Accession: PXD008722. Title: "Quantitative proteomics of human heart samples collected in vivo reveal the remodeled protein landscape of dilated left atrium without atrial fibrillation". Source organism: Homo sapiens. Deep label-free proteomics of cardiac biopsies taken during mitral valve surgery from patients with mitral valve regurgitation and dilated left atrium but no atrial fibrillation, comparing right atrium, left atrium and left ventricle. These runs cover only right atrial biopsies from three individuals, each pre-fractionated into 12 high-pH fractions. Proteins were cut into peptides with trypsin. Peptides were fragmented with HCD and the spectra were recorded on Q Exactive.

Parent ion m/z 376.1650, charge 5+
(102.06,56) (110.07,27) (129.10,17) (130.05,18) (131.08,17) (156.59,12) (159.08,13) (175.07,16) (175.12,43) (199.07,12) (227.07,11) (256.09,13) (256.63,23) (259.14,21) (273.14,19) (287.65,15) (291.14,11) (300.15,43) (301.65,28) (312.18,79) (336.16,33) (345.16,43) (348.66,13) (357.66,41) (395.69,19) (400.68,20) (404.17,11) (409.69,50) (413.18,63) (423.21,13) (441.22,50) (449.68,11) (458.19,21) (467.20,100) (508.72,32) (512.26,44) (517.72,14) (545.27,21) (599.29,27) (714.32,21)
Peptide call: GHRGHGSEDTEDSAEHR
Conf.: confident
Modified residues: none
Molecular formula: C72H109N29O31
Theoretical neutral mass: 1875.7844 Da
Error: +2.2 ppm
Bond coverage: 12 of 16
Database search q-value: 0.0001
From protein: Sarcoplasmic reticulum histidine-rich calcium-binding protein (HRC, P23327)
Organism: Homo sapiens
Order not fixed by the main ion series: G1-H5
Peak labels:
y1 175.12
y2 312.18
y2++ 156.59
y3 441.22
y4 512.26
y4++ 256.63
y5 599.29
y5++ 300.15
y6 714.32
y6++ 357.66
b5 545.27
b5++ 273.14
b6++ 301.65
b7++ 345.16
b8++ 409.69
b9++ 467.20
b10++ 517.72
y3-H2O 423.21
y5-H2O++ 291.14
y6-H2O++ 348.66
y7-H2O++ 413.18
b7-H2O++ 336.16
b8-H2O++ 400.68
b9-H2O++ 458.19
b10-H2O++ 508.72
internal-SA-CO 131.08
internal-SA 159.08
imm(E) 102.06
imm(H) 110.07